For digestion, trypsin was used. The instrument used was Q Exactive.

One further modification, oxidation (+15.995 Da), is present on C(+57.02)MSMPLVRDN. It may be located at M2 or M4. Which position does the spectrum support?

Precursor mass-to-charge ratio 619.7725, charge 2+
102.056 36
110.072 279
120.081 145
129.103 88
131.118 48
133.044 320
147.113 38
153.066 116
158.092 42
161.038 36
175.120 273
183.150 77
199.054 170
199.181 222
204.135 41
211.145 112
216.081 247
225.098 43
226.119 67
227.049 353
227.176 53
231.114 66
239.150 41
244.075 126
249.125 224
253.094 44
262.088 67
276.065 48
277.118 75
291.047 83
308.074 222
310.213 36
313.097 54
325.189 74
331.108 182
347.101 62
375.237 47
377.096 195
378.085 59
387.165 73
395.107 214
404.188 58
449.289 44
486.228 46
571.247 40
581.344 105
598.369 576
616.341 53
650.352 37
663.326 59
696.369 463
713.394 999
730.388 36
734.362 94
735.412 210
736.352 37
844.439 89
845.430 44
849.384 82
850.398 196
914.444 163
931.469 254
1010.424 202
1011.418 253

The site is M2, and the peptide is written C(+57.02)M(+15.99)SMPLVRDN. A modification at M2 accounts for b2 at 308.074, b3 at 395.107 and y8 at 931.469, whereas one at M4 does not.

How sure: high
Interpreted peaks:
| m/z | ion |
|---|---|
| 133.044 | a1 |
| 244.075 | b2-CH4SO |
| 308.074 | b2 |
| 310.213 | PLV internal |
| 331.108 | b3-CH4SO |
| 377.096 | b3-H2O |
| 387.165 | y3-NH3 |
| 395.107 | b3 |
| 404.188 | y3 |
| 486.228 | y4-NH3 |
| 581.344 | PLVRD internal |
| 616.341 | y5 |
| 696.369 | y6-NH3 |
| 713.394 | y6 |
| 844.439 | y7 |
| 914.444 | y8-NH3 |
| 931.469 | y8 |
Likely co-fragmented peptide: ILC(+57.02)DAC(+57.02)QSLR (2+), giving y1 175.120, b2 227.176, y3 375.237, y5 663.326, y6 734.362, y7 849.384